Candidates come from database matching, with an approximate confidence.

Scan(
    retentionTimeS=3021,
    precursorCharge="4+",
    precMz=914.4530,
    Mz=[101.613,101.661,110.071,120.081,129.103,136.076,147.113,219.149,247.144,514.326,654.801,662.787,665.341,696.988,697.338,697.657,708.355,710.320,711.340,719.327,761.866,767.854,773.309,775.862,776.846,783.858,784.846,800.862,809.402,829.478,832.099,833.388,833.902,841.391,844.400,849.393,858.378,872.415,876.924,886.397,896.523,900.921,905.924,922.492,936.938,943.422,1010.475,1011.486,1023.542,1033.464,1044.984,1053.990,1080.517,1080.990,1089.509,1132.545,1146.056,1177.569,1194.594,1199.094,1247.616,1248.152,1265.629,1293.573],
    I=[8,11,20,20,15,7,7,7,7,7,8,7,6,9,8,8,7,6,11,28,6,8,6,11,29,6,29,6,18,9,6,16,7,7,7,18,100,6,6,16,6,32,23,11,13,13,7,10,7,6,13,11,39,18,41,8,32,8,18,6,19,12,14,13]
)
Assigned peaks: y1 = 147.113 | y6 = 708.355 | y7 = 809.402 | y8 = 922.492 | y9 = 1023.542 | y11 = 1194.594 | y12 = 1265.629 | b17(2+) = 872.415 | b18(2+) = 936.938 | b19(2+) = 1010.475 | b20(2+) = 1053.990 | b21(2+) = 1089.509 | b22(2+) = 1146.056 | b33(3+) = 1132.545 | y1-18 = 129.103 | y11-17 = 1177.569 | y12-18 = 1247.616 | b20-18(2+) = 1044.984 | b21-18(2+) = 1080.517 | b21-17(2+) = 1080.990 | H immonium = 110.071 | F immonium = 120.081
Leading candidate: VMGDTFKPDMVAGHSLGEFSALVANGTLTFEDGLK - probable, 90%
Modifications: none; Formula: C162H252N40O52S2; Calculated mass: 3653.7746 Da; Protein match: Malonyl CoA-acyl carrier protein transacylase (Celly_1904, F0RCN0); Position in protein: 74-108; Protein's organism: Cellulophaga lytica; Observed mass: 3653.783 Da; Residues the ladder does not order: V1-G17, N25-G26, F30-G33

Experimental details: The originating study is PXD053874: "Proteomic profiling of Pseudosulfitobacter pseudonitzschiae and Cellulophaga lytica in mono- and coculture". Species listed for the study: Cellulophaga lytica and Pseudosulfitobacter pseudonitzschiae. Sample conditions: material: cells from agar colonies; medium: RMAR agar (1.2% agar). The proteins were cleaved with trypsin. Instrument: Orbitrap Exploris 480; fragmentation: HCD.